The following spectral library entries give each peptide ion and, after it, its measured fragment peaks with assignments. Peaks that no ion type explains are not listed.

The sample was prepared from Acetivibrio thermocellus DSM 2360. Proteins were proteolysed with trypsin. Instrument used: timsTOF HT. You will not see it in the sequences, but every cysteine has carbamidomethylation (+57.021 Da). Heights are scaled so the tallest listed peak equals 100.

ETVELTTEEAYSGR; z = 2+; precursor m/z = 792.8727
312.157 25 b3-H2O
319.170 14 y3
332.145 19 internal-TTE
342.201 32 internal-VEL
431.212 16 a4
459.209 60 b4
482.239 20 y4
544.297 31 a5
572.283 23 b5
811.359 34 y7
912.408 40 y8
1013.449 100 y9
1126.539 59 y10
1255.571 41 y11
Assignment confidence: confident